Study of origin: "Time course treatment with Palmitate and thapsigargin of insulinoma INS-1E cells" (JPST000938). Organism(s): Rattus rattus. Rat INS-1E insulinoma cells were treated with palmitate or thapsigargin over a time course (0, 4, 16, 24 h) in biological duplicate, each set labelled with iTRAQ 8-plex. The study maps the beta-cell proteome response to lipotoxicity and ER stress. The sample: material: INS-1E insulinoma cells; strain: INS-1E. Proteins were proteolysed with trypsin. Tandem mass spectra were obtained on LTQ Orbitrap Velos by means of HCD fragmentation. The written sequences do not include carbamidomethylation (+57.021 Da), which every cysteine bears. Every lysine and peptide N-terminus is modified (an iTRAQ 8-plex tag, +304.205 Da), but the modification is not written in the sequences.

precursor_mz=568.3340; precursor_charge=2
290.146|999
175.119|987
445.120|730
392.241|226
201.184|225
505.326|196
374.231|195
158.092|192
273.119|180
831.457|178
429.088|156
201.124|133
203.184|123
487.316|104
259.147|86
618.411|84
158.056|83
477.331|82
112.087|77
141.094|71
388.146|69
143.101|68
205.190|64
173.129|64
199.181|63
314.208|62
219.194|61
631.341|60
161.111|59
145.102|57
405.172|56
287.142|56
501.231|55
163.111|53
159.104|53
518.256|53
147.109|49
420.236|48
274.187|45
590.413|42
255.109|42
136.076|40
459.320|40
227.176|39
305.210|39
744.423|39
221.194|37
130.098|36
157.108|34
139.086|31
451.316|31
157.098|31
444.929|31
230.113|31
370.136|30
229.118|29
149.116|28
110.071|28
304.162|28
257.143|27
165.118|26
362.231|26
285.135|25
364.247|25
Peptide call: SLILDDR
Estimated probability: 50%
Competing matches: SIILDDR (prob. 50%)
The sequence fits with Ile and with Leu.
Marked peaks for the first candidate: {"y1": 175.119, "y2": 290.146, "y3": 405.172, "y4": 518.256, "y5": 631.341, "y6": 744.423, "b1": 392.241, "b2": 505.326, "b3": 618.411, "y1-H2O": 157.108, "y1-NH3": 158.092, "y2-NH3": 273.119, "y3-NH3": 388.146, "y4-NH3": 501.231, "b2-H2O": 487.316, "a1": 364.247, "a2": 477.331, "a3": 590.413, "internal-LI-CO": 199.181, "internal-LD-CO": 201.124, "internal-LI": 227.176, "internal-LD": 229.118, "R-NH3 immonium": 112.087, "intact tag": 305.210}